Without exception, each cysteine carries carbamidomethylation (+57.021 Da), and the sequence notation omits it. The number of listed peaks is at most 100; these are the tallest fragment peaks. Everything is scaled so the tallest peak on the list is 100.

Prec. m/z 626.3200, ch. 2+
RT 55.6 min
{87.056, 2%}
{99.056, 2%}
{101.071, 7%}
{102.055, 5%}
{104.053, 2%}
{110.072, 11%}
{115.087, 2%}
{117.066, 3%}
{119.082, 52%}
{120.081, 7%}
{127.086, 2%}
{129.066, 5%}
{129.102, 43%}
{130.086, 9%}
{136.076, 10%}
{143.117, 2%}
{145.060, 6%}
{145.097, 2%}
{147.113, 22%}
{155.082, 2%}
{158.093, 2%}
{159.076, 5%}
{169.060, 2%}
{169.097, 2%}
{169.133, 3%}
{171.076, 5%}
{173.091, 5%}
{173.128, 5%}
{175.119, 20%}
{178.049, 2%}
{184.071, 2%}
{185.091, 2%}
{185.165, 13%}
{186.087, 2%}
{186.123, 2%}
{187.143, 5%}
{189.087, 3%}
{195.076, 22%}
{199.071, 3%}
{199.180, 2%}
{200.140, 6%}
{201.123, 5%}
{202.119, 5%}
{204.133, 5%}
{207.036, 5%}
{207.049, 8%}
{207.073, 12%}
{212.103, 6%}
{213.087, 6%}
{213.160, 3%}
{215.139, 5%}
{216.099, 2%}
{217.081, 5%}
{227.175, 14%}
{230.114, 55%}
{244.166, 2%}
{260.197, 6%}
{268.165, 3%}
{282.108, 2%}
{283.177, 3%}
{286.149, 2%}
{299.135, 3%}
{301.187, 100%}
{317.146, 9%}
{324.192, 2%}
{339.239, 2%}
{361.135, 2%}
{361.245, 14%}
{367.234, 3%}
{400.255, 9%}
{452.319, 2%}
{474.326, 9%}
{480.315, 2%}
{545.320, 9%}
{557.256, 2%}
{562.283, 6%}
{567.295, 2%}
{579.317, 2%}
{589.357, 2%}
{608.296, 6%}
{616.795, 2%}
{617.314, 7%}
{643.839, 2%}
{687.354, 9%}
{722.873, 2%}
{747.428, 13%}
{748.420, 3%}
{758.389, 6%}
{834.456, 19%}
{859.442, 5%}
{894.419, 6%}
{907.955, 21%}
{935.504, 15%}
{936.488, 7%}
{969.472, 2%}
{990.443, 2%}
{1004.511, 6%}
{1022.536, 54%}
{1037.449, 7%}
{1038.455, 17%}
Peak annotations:
| m/z | ion |
|---|---|
| 230.114 | b2 |
| 1022.536 | y10 |
| 129.102 | y1-H2O |
| 147.113 | y1 |
| 834.456 | y8 |
| 935.504 | y9 |
| 361.245 | y3 |
| 747.428 | y7 |
| 130.086 | y1-NH3 |
| 317.146 | b3 |
| 474.326 | y4 |
| 101.071 | Imm-Q |
| 617.314 | parent-H2O 2+ |
| 212.103 | b2-H2O |
| 213.087 | b2-NH3 |
| 260.197 | y2 |
| 202.119 | a2 |
| 299.135 | b3-H2O |
| 589.357 | y5 |
| 361.135 | internal SGTD |
Top candidate: TQSTSGTDITLK (99%)
Modified residues: none
Elemental formula: C51H90N14O22
Monoisotopic mass: 1250.6354 Da
Error: -8.0 ppm
Explained intensity: 36%
From protein: Receptor-type tyrosine-protein phosphatase H (PTPRH, Q9HD43)
Organism: Homo sapiens
Neutral mass: 1250.625 Da
Order not shown by the fragments: T1-Q2, G6-T7

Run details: Source organism: Homo sapiens. Recorded for this sample: strain: OVISE; material: cultured cells; genotype: ARID1A mutant with tet-inducible wild-type ARID1A; treatment: vehicle (DMSO); time: 96 h; medium: RPMI 1640 with 10% fetal calf serum. Digestion was done with trypsin. The data were collected using HCD fragmentation.